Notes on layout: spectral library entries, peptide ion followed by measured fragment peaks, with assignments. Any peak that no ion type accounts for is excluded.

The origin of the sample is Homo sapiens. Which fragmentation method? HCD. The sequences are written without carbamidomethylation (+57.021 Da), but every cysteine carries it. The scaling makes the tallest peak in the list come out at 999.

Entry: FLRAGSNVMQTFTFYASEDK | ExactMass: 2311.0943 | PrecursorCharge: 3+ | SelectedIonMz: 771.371
m/z | int | Annotation
101.0714 | 252 | immonium Q
102.0553 | 124 | immonium E
104.0533 | 501 | immonium M
120.0811 | 815 | immonium F
129.1026 | 430 | y1-H2O
130.0864 | 211 | y1-NH3
136.0758 | 397 | immonium Y
147.1130 | 368 | y1
212.1034 | 151 | internal-QT-H2O
217.0821 | 59 | internal-SE
221.1288 | 244 | internal-TF-CO
230.1131 | 106 | internal-QT
233.1654 | 62 | a2
245.0761 | 62 | internal-ED
249.1232 | 166 | internal-TF
260.1068 | 155 | internal-MQ
262.1398 | 227 | y2
373.7021 | 64 | b7²⁺
391.1855 | 61 | y3
414.7257 | 70 | b8-NH3²⁺
423.2353 | 144 | b8²⁺
478.2136 | 380 | y4
549.2495 | 327 | y5
594.3029 | 74 | b11-H2O²⁺
603.3055 | 106 | b11²⁺
659.8057 | 88 | y11-H2O²⁺
712.3152 | 484 | y6
746.3953 | 718 | b7
817.4695 | 395 | a8
845.4640 | 926 | b8
859.3813 | 404 | y7
960.4341 | 586 | y8
976.4988 | 999 | b9
1104.5687 | 173 | b10
1107.4968 | 340 | y9
1190.5343 | 71 | y10-H2O
1205.5978 | 92 | b11
1208.5427 | 352 | y10
1318.5834 | 61 | y11-H2O
1319.5809 | 166 | y11-NH3
1336.6150 | 174 | y11
ID confidence: 99%

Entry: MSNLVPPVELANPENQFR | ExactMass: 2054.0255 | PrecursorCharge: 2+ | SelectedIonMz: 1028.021
m/z | int | Annotation
120.0815 | 34 | immonium F
169.1337 | 82 | internal-VP-CO
175.1198 | 48 | y1
197.1286 | 35 | internal-VP
200.1398 | 35 | internal-NL-CO
202.0823 | 78 | internal-SN
213.1596 | 36 | internal-LV
219.0791 | 58 | b2
228.1339 | 55 | internal-NL
294.1815 | 31 | internal-VPP
297.1562 | 37 | internal-SNL-H2O
315.1120 | 170 | b3-H2O
315.1675 | 336 | internal-SNL
326.1700 | 72 | internal-PVE
327.2026 | 53 | internal-NLV
333.1221 | 509 | b3
396.2215 | 63 | internal-LANP
414.2342 | 129 | internal-SNLV
418.2099 | 355 | a4
423.2229 | 221 | internal-PPVE
428.1960 | 59 | b4-H2O
446.2045 | 421 | b4
517.2822 | 125 | a5
527.2595 | 39 | b5-H2O
528.2507 | 55 | b5-NH3
536.3076 | 70 | internal-PPVEL
545.2764 | 215 | b5
564.2854 | 65 | y4
755.8858 | 999 | y13²⁺
790.3833 | 373 | y6
904.4219 | 63 | y7
975.4665 | 167 | y8
1088.5486 | 182 | y9
1217.5763 | 141 | y10
1510.7721 | 574 | y13
1511.7706 | 580 | y13 M+1
ID confidence: 99%

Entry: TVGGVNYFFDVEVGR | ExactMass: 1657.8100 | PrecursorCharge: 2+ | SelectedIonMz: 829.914
m/z | int | Annotation
120.0811 | 27 | immonium F
129.1026 | 78 | internal-VG-CO
136.0761 | 89 | immonium Y
157.0977 | 18 | internal-VG
173.1292 | 878 | a2
175.1197 | 64 | y1
186.1243 | 54 | internal-VN-CO
201.1239 | 300 | b2
214.1194 | 146 | internal-VN
232.1414 | 208 | y2
240.1348 | 17 | b3-H2O
250.1195 | 96 | internal-NY-CO
258.1455 | 74 | b3
271.1419 | 46 | internal-GVN
278.1147 | 64 | internal-NY
287.1749 | 20 | a4
297.1568 | 189 | b4-H2O
313.1895 | 17 | internal-VGGV
315.1674 | 238 | b4
328.1613 | 96 | internal-GGVN
331.2097 | 226 | y3
377.1839 | 23 | internal-VNY
386.2412 | 160 | a5
396.2261 | 159 | b5-H2O
414.2395 | 80 | b5
425.1841 | 67 | internal-NYF
460.2540 | 241 | y4
510.2694 | 68 | b6-H2O
511.2534 | 153 | b6-NH3
528.2812 | 23 | b6
559.3226 | 392 | y5
673.3320 | 26 | b7-H2O
674.3486 | 353 | y6
691.3444 | 60 | b7
721.3428 | 63 | y13-NH3²⁺
820.3937 | 18 | b8-H2O
821.4170 | 775 | y7
968.4864 | 999 | y8
1131.5524 | 530 | y9
1228.5586 | 79 | y10-NH3
1245.5961 | 858 | y10
1344.6554 | 92 | y11
1441.6794 | 49 | y13-NH3
1442.6766 | 53 | y13-NH3 M+1
1458.7094 | 474 | y13
1459.7070 | 511 | y13 M+1
ID confidence: 99%

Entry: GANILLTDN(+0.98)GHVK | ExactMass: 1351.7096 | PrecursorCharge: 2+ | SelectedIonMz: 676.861
m/z | int | Annotation
101.0709 | 205 | a2
110.0713 | 160 | immonium H
129.0655 | 282 | b2
129.1020 | 233 | y1-H2O
130.0860 | 128 | y1-NH3
147.1125 | 282 | y1
186.0876 | 61 | internal-AN
195.0880 | 23 | internal-GH
197.1285 | 66 | internal-LT-H2O
199.1802 | 113 | internal-IL-CO
200.1388 | 260 | internal-NI-CO
215.1144 | 23 | a3
215.1383 | 38 | internal-LT
227.1752 | 88 | internal-IL
228.1330 | 127 | internal-NI
237.1344 | 25 | internal-HV
243.1083 | 999 | b3
246.1799 | 193 | y2
299.1710 | 21 | internal-ANI
310.1121 | 85 | internal-N(+0.98)GH
328.1969 | 432 | a4
341.2191 | 67 | internal-NIL
356.1920 | 459 | b4
383.2412 | 61 | y3
409.1843 | 63 | internal-N(+0.98)GHV
425.1410 | 46 | internal-DN(+0.98)GH
440.2610 | 160 | y4
441.2785 | 124 | a5
452.2487 | 151 | b5-NH3
469.2767 | 161 | b5
555.2868 | 457 | y5
582.3644 | 44 | b6
668.3460 | 22 | precursor-NH3²⁺
670.3125 | 153 | y6
753.3550 | 130 | y7-H2O
771.3612 | 458 | y7
866.4321 | 114 | y8-H2O
884.4453 | 617 | y8
979.5159 | 116 | y9-H2O
997.5284 | 603 | y9
1107.5449 | 49 | b11
1110.6121 | 79 | y10
ID confidence: 98%